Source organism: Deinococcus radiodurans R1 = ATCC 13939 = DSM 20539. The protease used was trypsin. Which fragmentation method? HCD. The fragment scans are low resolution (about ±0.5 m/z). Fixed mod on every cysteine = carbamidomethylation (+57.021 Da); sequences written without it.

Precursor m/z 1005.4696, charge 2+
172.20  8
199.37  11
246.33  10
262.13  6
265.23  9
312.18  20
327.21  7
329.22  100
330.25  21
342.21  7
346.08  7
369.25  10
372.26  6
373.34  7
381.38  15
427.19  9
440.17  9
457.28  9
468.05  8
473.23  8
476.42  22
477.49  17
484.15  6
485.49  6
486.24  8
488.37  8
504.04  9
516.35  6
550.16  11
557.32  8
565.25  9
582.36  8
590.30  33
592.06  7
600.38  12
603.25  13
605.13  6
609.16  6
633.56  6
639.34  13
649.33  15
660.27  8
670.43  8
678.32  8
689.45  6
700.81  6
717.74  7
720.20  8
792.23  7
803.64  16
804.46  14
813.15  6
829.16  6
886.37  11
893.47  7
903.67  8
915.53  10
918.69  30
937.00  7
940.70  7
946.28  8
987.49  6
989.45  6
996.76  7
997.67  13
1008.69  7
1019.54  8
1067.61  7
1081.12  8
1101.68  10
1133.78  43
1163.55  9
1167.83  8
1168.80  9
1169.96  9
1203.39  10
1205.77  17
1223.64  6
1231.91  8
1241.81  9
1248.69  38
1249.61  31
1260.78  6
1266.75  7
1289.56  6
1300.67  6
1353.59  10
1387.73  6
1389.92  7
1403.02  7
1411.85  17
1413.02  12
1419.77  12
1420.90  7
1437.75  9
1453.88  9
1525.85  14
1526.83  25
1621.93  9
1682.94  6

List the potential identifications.
LSGNLNYDNTDNVNFPGR
ID confidence: 0.99

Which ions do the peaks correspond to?
329.22 [y3] | 372.26 [b4] | 476.42 [y4] | 485.49 [b5] | 582.36 [b6-17] | 590.30 [y5] | 689.45 [y6] | 803.64 [y7] | 918.69 [y8] | 996.76 [precursor-18(2+)] | 1019.54 [y9] | 1133.78 [y10] | 1248.69 [y11] | 1249.61 [y11 iso1] | 1411.85 [y12] | 1413.02 [y12 iso1] | 1525.85 [y13] | 1621.93 [y14-17]

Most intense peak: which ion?
That's y3 at m/z 329.22, in other words the last 3 residues (PGR), charge 1+.

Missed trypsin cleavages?
The peptide contains none.

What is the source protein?
Outer membrane protein (DR_0379, Q9RXD5), residues 643 to 660.